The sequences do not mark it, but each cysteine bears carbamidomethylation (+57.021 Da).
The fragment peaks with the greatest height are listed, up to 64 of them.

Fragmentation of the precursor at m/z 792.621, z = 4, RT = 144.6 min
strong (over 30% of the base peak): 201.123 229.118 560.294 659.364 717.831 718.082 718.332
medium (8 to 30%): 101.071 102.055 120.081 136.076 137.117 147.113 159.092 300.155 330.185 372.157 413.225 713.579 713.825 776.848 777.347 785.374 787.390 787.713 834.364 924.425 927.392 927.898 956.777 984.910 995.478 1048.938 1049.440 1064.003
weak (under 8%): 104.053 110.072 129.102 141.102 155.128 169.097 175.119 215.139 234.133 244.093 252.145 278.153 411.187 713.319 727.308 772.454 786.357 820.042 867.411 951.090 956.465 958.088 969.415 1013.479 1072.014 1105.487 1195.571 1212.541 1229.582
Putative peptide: DLAPPSEPSESFQEHTVDGEN[+0.9840]QIVFTHR - 35%; else DLAPPSEPSESFQEHTVDGENQ[+0.9840]IVFTHR - 25%; else DLAPPSEPSESFQ[+0.9840]EHTVDGENQIVFTHR - 25%; else DLAPPSEPSESFQEHTVDGENQIVFTHR at M+1 - 5%
Ion assignments (best match): y25^4 iso1 = 718.082, y25^4 iso2 = 718.332, y25^4 = 717.831, b2 = 229.118, a2 = 201.123, y5 = 659.364, y4 = 560.294, y25^3 = 956.777, imm F = 120.081, b3 = 300.155, y24^3 = 924.425, y18-18^2 = 1064.003, imm E = 102.055, imm Q = 101.071, y3 = 413.225, y5^2 = 330.185, imm H = 110.072, y1 = 175.119, int PPSE = 411.187, y6 = 772.454, y21^3 = 820.042, y21^2 = 1229.582

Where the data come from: Sampled organism(s): Homo sapiens. The study characterizes the proteome of gland-confined prostate tumors and adjacent non-malignant prostate tissue from formalin-fixed paraffin-embedded radical prostatectomy specimens. Tissue lysates were quantified against a Super-SILAC spike-in standard and fractionated by strong anion exchange; this part holds fractions from four specimens. Sample details: material: prostate tissue (FFPE); method: Super-SILAC spike-in, Q Exactive; extract: whole cell protein extract, FASP, SAX fractionated. Enzymatic digestion was performed using trypsin. Dissociation method: HCD.